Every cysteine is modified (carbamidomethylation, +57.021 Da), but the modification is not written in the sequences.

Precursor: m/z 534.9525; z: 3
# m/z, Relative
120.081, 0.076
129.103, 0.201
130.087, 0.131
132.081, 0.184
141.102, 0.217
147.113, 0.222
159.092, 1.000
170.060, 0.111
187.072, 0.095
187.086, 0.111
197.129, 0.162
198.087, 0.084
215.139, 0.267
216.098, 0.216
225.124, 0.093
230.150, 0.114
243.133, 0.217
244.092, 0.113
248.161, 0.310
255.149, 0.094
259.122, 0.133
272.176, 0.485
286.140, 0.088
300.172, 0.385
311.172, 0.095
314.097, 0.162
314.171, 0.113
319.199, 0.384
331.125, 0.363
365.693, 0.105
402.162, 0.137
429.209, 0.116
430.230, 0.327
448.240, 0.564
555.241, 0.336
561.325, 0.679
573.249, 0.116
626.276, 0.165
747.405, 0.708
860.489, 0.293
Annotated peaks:
ion	m/z
y1-H2O	129.103
y1-NH3	130.087
y1	147.113
immonium W	159.092
internal DA	187.072
internal SQ-H2O	198.087
a2	215.139
internal SQ	216.098
b2-H2O	225.124
y2-H2O	230.150
b2	243.133
internal QD	244.092
y2	248.161
internal LW-CO	272.176
internal DAV	286.140
internal LW	300.172
internal IEA	314.171
y3	319.199
internal SQD	331.125
y6-NH3(2+)	365.693
internal SQDA	402.162
y4-H2O	430.230
y4	448.240
b5-H2O	555.241
y5	561.325
b5	573.249
b6-H2O	626.276
y6	747.405
y7	860.489
Shortlist:
1. ELSQDAVLWIEATK, 0.99
Modifications: none; Cleavages seen: 9 of 13; Protein: DUF4198 domain-containing protein (TPE_0382, S5ZY15); Location: 258-271; Residues the ladder does not order: E1-L2, S3-D5, A6-V7

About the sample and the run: Recorded for this sample: organism: Treponema pedis; material: cell pellet. The proteins had been digested by trypsin. Spectra from Q Exactive.